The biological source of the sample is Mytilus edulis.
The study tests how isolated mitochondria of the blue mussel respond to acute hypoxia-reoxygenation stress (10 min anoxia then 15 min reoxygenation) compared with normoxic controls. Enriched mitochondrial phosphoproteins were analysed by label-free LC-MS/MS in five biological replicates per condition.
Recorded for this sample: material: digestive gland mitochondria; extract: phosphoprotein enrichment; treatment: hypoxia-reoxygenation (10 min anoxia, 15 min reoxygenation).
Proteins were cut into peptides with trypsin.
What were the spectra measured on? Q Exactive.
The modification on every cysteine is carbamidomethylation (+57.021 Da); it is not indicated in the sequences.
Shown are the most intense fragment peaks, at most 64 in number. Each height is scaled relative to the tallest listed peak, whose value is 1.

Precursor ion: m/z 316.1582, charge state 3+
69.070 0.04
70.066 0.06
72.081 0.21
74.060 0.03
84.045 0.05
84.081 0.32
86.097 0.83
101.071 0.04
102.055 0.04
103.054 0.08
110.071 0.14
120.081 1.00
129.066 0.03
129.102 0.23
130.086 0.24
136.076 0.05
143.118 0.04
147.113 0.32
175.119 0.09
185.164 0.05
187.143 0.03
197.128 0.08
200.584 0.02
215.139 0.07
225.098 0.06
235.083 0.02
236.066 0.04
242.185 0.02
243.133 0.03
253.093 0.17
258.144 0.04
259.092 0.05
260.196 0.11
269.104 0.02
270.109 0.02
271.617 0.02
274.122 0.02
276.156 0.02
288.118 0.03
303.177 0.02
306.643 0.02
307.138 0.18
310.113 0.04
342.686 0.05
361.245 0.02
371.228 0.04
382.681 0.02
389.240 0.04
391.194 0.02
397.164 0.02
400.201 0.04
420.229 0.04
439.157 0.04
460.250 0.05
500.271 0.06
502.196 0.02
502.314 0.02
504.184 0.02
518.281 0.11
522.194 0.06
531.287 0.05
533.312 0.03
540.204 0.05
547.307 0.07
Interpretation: FDHGETIK (0.98)
Modified residues: none | Formula: C42H63N11O14 | Theoretical neutral mass: 945.4556 Da | Error: -3.0 ppm | Bond coverage: 6 of 7 | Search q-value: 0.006 | From protein: SLC8A (MEDL_51639, A0A8S3U1S0) | Protein's organism: Mytilus edulis
Fragment annotation:
120.081 → immonium F
86.097 → immonium L/I
147.113 → y1
84.081 → immonium K-NH3
130.086 → y1-NH3
129.102 → y1-H2O
253.093 → int DH
110.071 → immonium H
260.196 → y2
197.128 → int TI-H2O
215.139 → int TI
547.307 → y5
225.098 → int DH-CO
342.686 → y6++
84.045 → immonium E-H2O
400.201 → y7++
439.157 → int DHGE
102.055 → immonium E
310.113 → int DHG
288.118 → int GET
74.060 → y1++
187.143 → int TI-CO
270.109 → int GET-H2O
200.584 → b3++
361.245 → y3
242.185 → y2-H2O
391.194 → y7-H2O++